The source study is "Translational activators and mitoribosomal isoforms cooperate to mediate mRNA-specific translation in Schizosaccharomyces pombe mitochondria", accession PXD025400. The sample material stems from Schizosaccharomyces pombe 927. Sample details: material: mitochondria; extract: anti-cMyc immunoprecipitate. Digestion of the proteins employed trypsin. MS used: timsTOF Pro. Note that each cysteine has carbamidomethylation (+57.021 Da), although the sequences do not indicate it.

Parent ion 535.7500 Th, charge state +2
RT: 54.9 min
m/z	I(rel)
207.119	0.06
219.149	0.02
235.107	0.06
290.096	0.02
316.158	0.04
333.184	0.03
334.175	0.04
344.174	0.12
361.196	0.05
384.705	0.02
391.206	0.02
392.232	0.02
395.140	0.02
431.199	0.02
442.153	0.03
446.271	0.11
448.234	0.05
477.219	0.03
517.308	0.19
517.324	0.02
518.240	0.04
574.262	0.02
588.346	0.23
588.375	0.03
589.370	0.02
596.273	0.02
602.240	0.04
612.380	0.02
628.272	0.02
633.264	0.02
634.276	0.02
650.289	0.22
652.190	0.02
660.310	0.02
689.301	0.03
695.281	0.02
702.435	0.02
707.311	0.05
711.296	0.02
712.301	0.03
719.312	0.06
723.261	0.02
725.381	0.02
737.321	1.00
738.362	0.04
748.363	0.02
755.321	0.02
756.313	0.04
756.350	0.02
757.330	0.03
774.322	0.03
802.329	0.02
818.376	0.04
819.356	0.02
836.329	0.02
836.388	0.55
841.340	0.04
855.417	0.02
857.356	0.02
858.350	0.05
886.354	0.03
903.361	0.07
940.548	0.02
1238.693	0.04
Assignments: 361.20 is y2 +WR, 448.23 is y3 +S, 650.29 is y5 +DS, 737.32 is y6 +S, 836.39 is y7 +V, 235.11 is b2 +SF, 334.18 is b3 +V, 344.17 is y2-NH3, 431.20 is y3-NH3, 518.24 is y4-NH3, 633.26 is y5-NH3, 719.31 is y6-H2O, 818.38 is y7-H2O, 819.36 is y7-NH3, 290.10 is internal SDS
Top candidate: SFVSDSSWR
Confidence: firm, 99%
Also possible: -
Mods: none
Elemental formula: C47H67N13O16
Theoretical neutral mass: 1069.4829 Da
Matched intensity: 56%
Bond coverage: 5 of 8
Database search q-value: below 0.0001